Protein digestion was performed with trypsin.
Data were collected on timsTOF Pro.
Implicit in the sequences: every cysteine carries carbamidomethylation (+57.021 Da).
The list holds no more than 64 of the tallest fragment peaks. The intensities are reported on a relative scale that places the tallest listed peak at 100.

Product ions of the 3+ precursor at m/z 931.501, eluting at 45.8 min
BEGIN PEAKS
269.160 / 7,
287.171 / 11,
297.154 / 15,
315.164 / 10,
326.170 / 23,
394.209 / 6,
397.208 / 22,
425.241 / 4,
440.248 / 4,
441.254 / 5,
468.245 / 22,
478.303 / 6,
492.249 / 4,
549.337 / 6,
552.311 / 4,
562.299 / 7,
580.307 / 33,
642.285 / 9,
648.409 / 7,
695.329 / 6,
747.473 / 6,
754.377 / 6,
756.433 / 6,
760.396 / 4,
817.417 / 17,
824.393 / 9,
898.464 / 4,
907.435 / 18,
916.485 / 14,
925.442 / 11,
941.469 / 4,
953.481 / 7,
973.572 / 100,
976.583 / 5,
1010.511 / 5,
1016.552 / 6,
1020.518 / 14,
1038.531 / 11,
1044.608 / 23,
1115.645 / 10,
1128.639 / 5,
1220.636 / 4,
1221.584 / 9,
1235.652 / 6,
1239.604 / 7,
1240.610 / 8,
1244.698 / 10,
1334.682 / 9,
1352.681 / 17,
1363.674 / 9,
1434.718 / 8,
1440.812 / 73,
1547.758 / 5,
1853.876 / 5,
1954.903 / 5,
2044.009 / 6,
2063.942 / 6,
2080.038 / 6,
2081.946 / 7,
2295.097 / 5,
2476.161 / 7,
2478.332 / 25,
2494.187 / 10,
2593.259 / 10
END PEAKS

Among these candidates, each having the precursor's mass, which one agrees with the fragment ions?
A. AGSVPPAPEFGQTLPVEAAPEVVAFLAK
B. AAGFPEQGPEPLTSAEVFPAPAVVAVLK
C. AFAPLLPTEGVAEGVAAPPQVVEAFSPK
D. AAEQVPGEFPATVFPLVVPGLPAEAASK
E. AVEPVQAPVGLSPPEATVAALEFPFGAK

A. Matches among the b and y ions: 16 for A, 0 for B, 0 for C, 0 for D and 1 for E.

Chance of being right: 99%
Labelled peaks: 478.303 [y_4+], 549.337 [y_5+], 648.409 [y_6+], 747.473 [y_7+], 973.572 [y_9+], 1044.608 [y_10+], 1115.645 [y_11+], 1244.698 [y_12+], 1440.812 [y_14+], 2478.332 [y_24+], 315.164 [b_4+], 580.307 [b_7+], 953.481 [b_10+], 1010.511 [b_11+], 1239.604 [b_13+], 1352.681 [b_14+], 297.154 [b_4-H2O+], 394.209 [b_5-H2O+], 562.299 [b_7-H2O+], 1221.584 [b_13-H2O+], 1334.682 [b_14-H2O+], 287.171 [a_4+], 552.311 [a_7+], 326.170 [internal PVE], 397.208 [internal PVEA], 425.241 [internal PEVV], 440.248 [internal QTLP], 468.245 [internal PVEAA], 492.249 [internal PPAPE], 1240.610 [b_13+ isotope]